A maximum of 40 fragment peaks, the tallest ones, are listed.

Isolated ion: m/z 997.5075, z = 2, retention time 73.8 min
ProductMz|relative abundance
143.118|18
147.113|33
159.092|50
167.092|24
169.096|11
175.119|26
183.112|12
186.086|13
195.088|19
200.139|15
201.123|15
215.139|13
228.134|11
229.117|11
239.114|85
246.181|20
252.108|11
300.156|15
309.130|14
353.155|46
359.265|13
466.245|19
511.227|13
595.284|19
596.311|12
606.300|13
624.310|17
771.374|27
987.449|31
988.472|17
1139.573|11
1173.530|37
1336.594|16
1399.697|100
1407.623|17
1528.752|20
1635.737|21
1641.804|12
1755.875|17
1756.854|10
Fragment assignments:
147.11 y1
159.09 W immonium
246.18 y2
300.16 ALD internal
309.13 b2
359.27 y3
511.23 b4
596.31 a5
606.30 b5-H2O
624.31 b5
771.37 b6
987.45 b8
1173.53 b9
1336.59 b10
1407.62 b11
1635.74 b13
What it could be:
#1 NH(cam)TTIFSEWYALDLVK (0.20)
#2 (cam)-NHTTIFSEWYALDLVK (0.15)
#3 none of these (0.65)
Same sequence; the site is what is uncertain.
Measured neutral mass: 1993.000 Da

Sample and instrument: Sample source (organism): Escherichia coli. Peptides were generated by digestion with trypsin. Precursors were fragmented using HCD; instrument: Q Exactive.